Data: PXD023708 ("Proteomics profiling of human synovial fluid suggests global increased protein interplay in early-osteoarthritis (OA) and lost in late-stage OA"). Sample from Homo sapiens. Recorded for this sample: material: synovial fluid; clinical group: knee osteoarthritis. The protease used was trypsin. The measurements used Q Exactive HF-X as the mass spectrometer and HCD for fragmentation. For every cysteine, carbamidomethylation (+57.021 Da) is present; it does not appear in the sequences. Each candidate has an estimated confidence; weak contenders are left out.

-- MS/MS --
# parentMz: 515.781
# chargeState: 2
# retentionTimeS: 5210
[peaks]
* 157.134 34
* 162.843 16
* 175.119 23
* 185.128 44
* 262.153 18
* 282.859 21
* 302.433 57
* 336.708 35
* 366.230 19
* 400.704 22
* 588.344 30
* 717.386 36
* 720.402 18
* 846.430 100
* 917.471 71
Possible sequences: {"IAEENIVSR": "confident, 99%"}
Mods: none | Formula: C43H75N13O16 | Protein match: Complement C3 (C3, P01024) | Protein positions: 756-764 | Specificity: one end was not made by the enzyme
Peak identities:
y1: 175.119
y2: 262.153
y5: 588.344
y6: 717.386
y7: 846.430
y8: 917.471
b2: 185.128
a2: 157.134